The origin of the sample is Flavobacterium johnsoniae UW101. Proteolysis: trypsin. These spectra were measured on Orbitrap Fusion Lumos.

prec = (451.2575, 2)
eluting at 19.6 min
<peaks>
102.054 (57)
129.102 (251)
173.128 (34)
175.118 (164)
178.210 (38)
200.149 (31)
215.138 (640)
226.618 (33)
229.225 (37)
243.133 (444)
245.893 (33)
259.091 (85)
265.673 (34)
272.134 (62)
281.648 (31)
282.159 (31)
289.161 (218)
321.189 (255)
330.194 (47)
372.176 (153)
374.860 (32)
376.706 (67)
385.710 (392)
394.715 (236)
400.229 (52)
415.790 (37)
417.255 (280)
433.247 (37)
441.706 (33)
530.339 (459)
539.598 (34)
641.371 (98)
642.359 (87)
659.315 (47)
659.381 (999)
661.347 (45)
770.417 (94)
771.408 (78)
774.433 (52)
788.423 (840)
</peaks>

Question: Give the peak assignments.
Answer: [(175.118, "y1 +R"), (289.161, "y2 +N"), (417.255, "y3 +K"), (530.339, "y4 +L"), (265.673, "y4^2+"), (659.381, "y5 +E"), (330.194, "y5^2+"), (788.423, "y6 +E"), (394.715, "y6^2+"), (243.133, "b2 +IE"), (372.176, "b3 +E"), (272.134, "y2-17"), (400.229, "y3-17"), (641.371, "y5-18"), (642.359, "y5-17"), (321.189, "y5-18^2+"), (770.417, "y6-18"), (385.710, "y6-18^2+"), (215.138, "a2"), (259.091, "internal-EE"), (102.054, "imm(E)")]

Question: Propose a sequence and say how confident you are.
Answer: IEELKNR (confident, 99%)

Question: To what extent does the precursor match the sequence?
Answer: The deviation from the calculated m/z of 451.2587 is -2.7 ppm.

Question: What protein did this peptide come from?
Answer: Protein translocase subunit SecY (secY, A5FN01), residues 14 to 20.

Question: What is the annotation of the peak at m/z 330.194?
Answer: m/z 330.194 corresponds to y5^2+, i.e. the last 5 residues (ELKNR), charge 2+.

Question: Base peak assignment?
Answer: m/z 659.381 = y5; the last 5 residues (ELKNR), charge 1+.